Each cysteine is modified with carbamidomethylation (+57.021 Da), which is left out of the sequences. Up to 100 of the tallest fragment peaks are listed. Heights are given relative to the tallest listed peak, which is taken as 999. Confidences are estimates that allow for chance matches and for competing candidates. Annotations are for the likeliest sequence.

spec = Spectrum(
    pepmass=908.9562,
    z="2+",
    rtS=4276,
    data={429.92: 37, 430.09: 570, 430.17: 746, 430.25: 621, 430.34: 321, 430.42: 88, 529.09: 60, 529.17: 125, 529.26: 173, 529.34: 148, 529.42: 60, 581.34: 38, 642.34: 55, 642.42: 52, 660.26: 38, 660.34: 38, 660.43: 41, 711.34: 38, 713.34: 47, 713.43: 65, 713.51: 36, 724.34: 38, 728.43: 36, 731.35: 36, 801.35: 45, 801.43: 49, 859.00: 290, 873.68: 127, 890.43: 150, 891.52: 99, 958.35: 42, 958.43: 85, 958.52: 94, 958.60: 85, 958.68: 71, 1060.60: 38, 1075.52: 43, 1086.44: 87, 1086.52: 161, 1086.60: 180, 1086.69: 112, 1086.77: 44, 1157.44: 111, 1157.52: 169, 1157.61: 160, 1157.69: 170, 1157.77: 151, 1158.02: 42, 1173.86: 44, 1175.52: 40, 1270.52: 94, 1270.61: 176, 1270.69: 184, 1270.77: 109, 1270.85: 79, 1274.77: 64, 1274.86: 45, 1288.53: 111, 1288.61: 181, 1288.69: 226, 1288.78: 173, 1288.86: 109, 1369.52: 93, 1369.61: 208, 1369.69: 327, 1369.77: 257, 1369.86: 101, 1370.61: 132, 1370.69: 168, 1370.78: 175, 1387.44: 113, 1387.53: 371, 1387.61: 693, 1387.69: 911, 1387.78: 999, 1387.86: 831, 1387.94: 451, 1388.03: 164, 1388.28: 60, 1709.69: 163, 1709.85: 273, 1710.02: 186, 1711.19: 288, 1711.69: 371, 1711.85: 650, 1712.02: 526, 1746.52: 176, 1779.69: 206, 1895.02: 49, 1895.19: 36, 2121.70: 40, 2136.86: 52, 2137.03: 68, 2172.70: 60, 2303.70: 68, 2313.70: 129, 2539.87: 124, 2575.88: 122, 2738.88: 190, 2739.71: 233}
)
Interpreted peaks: 430.17 (y4) | 529.34 (y5) | 660.43 (b6) | 713.43 (b7-H2O) | 731.35 (b7) | 801.43 (y15^2) | 958.52 (y9) | 1086.60 (y10) | 1157.69 (y11) | 1175.52 (b11) | 1270.69 (y12) | 1288.69 (b12) | 1369.69 (b13-H2O) | 1387.78 (b13)
Assignment: TNMSIIAQSDNIVPADK
How sure: 99%
Competing matches: none close
Elemental formula: C76H129N21O28S
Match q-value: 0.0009
From protein: Pyrimidine-nucleoside phosphorylase (pdp, A0AAE2EJP3)
Measured neutral mass: 1815.898 Da

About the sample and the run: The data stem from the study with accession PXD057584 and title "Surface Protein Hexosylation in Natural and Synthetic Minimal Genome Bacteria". Species in the dataset: Mycoplasmoides genitalium G37 and Mycoplasma mycoides subsp. capri str. GM12. Sample details: strain: JCVI-Syn3A; material: membrane-enriched cell fraction; genotype: synthetic minimal genome; medium: SP4 medium with 3 mg/mL maltose; time: stationary phase; extract: trypsin/Lys-C digest, C18 cleanup. Digestion was done with trypsin. Note that the instrument was LTQ Orbitrap Velos Pro. MS2 resolution: low (0.5 m/z tolerance).